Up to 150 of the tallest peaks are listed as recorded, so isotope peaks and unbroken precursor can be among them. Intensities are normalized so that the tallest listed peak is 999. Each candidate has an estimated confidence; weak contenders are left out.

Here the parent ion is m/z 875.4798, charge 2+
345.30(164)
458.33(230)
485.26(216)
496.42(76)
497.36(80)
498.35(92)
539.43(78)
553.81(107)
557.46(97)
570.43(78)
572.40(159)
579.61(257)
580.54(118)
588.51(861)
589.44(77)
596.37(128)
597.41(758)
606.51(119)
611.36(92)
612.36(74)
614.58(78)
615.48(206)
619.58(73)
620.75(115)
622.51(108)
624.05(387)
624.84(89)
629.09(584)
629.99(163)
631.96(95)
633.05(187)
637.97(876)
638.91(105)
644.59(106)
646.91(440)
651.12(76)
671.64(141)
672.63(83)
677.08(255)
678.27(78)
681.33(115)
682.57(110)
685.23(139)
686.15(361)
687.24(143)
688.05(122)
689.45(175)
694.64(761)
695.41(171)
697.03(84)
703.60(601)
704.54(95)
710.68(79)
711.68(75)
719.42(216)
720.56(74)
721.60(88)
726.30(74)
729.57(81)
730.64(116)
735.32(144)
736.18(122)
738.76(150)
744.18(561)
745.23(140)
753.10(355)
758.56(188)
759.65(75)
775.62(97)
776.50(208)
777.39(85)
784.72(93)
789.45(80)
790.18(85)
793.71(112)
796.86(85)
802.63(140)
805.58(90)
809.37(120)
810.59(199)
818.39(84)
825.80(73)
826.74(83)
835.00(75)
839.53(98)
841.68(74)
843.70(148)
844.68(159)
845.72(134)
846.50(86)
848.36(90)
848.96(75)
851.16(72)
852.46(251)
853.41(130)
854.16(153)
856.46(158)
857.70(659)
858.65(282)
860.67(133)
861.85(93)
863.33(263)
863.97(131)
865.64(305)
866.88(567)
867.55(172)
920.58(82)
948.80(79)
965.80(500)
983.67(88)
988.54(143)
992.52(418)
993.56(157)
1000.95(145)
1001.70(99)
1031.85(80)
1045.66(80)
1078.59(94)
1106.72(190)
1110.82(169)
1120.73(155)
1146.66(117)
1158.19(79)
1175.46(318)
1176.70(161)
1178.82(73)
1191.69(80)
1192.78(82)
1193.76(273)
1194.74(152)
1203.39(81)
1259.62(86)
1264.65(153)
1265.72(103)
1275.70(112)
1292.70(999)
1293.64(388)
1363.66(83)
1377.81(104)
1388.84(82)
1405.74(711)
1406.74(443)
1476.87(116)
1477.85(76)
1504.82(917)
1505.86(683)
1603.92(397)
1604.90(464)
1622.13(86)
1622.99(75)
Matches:
- RTINSFGSENSVLVVK [99%]
PTMs: none
Theoretical neutral mass: 1748.9421 Da
Precursor error: +1.7 ppm
What each peak is: 345.30: y3 | 458.33: y4 | 557.46: y5 | 644.59: y6 | 758.56: y7 | 1178.82: y11 | 1265.72: y12 | 485.26: b4 | 572.40: b5 | 719.42: b6 | 776.50: b7 | 992.52: b9 | 597.41: b11++ | 1292.70: b12 | 646.91: b12++ | 1405.74: b13 | 703.60: b13++ | 1504.82: b14 | 753.10: b14++ | 1603.92: b15 | 539.43: y5-H2O | 866.88: precursor-H2O++ | 720.56: b6 isotope | 759.65: y7 isotope | 777.39: b7 isotope | 993.56: b9 isotope | 1293.64: b12 isotope | 1406.74: b13 isotope | 1505.86: b14 isotope | 1604.90: b15 isotope

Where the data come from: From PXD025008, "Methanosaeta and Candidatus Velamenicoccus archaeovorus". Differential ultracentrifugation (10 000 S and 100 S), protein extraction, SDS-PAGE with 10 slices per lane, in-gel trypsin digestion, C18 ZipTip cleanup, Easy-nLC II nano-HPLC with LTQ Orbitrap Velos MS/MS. The digesting enzyme was trypsin. Acquisition details: instrument LTQ Orbitrap Velos, fragmentation CID. Fragments were measured at unit resolution, so match them within 0.5 m/z.